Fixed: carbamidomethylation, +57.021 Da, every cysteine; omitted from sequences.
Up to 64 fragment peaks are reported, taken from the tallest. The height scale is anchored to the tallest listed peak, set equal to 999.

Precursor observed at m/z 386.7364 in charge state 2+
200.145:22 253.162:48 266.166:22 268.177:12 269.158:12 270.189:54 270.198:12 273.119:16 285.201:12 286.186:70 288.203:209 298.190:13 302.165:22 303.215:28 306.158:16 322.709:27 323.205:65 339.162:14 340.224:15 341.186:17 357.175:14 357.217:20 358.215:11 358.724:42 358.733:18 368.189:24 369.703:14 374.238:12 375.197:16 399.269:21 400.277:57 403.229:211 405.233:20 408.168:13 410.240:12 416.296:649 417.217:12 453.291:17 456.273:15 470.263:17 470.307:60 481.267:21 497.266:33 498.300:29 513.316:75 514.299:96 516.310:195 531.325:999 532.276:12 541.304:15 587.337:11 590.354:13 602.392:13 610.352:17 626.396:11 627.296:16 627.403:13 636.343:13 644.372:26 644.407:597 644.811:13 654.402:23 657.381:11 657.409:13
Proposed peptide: GALDLRK
Reliability: highly likely
Modified residues: none
Monoisotopic mass: 771.4603 Da
Precursor error: -2.6 ppm
Bond coverage: 4 of 6
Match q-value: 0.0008
Protein's organism: Caulobacter vibrioides
Order taken from the database: G1-A2, R6-K7
Identified fragments: y4++ = 266.166, y2-H2O = 285.201, y2-NH3 = 286.186, y2 = 303.215, y5++ = 322.709, b4-H2O = 339.162, b4 = 357.175, y3-NH3 = 399.269, y3 = 416.296, b5 = 470.263, int LDLR = 498.300, y4-H2O = 513.316, y4-NH3 = 514.299, y4 = 531.325, y5-H2O = 626.396, y5 = 644.407

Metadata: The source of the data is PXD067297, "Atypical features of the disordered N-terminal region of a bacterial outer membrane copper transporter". Organism: Caulobacter vibrioides NA1000. Proteins were digested with trypsin. For these measurements the instrument was timsTOF Pro.